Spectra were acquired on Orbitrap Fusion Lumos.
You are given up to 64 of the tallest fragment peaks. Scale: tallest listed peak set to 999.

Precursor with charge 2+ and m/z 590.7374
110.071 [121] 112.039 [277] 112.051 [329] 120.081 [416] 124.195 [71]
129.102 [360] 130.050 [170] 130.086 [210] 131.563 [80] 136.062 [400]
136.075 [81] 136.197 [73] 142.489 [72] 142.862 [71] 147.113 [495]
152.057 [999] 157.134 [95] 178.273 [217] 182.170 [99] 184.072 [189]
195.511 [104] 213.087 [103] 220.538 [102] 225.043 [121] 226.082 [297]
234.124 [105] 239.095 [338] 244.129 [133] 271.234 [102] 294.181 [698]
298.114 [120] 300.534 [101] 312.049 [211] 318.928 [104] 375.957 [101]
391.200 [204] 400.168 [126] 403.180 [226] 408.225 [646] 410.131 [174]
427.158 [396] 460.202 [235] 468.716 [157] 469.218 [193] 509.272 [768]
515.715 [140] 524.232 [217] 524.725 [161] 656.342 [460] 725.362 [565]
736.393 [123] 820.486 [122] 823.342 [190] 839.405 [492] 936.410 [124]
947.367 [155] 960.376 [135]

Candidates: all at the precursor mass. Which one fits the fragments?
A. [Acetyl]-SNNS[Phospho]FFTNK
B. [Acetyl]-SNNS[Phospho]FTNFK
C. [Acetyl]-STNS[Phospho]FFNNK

Choice B, [Acetyl]-SNNS[Phospho]FTNFK. Tally of matched b and y ions: 5 for A, 7 for B and 2 for C.

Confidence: 0.95
Assigned peaks:
mz,ion
509.272,y4
294.181,y2
408.225,y3
725.362,y6-H3PO4
147.113,y1
839.405,y7-H3PO4
656.342,y5
120.081,imm. F
427.158,b4-H3PO4
129.102,y1-H2O
226.082,b2-H2O
130.086,y1-NH3
391.200,y3-NH3
823.342,y6
130.050,b1